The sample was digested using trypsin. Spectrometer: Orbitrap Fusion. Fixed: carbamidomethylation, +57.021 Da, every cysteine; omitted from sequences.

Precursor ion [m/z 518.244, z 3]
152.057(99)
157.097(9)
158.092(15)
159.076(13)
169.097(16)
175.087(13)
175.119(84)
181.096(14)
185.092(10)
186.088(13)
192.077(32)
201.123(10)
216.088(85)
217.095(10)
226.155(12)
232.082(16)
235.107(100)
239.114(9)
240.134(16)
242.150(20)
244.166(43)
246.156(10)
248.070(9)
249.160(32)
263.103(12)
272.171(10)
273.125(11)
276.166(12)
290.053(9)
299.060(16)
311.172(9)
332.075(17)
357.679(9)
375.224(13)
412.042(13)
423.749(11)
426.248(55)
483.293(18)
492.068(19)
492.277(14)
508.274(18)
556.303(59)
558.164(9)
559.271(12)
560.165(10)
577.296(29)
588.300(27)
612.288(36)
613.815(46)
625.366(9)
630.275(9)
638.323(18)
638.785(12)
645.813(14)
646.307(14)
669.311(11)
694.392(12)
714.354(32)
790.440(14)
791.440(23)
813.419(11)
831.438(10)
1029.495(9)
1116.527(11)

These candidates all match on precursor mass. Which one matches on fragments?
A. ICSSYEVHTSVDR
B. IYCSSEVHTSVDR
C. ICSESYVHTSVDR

Result: B, IYCSSEVHTSVDR.

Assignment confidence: probable
Peak identities: 158.092 (y1-NH3+), 175.119 (y1+), 249.160 (a2+), 357.679 (y6++), 577.296 (y5+), 630.275 (y11-NH3++), 638.785 (y11++), 714.354 (y6+), 813.419 (y7+), 1029.495 (y9+), 1116.527 (y10+)